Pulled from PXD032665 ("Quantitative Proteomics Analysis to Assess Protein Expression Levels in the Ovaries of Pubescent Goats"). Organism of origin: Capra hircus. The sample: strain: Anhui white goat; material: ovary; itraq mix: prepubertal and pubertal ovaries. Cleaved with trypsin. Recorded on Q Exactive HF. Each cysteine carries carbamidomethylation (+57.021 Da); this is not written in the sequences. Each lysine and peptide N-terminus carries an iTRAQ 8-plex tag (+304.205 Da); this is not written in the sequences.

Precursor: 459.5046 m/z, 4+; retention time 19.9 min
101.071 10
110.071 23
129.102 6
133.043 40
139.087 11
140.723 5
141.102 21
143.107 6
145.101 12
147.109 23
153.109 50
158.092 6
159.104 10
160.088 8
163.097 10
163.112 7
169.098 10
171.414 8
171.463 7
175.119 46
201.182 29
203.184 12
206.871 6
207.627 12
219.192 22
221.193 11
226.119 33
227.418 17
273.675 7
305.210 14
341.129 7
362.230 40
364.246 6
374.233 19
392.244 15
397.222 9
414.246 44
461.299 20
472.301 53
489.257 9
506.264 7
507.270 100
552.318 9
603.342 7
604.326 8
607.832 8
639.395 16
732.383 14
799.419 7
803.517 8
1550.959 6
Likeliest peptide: SDPQCPKPAAR (99%)
Mods: only the fixed ones | Calculated mass: 1833.9981 Da | Error: -4.8 ppm | Cleavages seen: 7 of 10 | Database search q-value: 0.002 | Measured neutral mass: 1833.989 Da
Annotated peaks: {"175.119": "y1", "414.246": "y4", "207.627": "y4^2+", "472.301": "y6^2+", "552.318": "y7^2+", "392.244": "b1", "507.270": "b2", "604.326": "b3", "732.383": "b4", "158.092": "y1-NH3", "397.222": "y4-NH3", "607.832": "y8-NH3^2+", "489.257": "b2-H2O", "364.246": "a1", "101.071": "Q immonium", "133.043": "C(cam) immonium", "305.210": "intact tag"}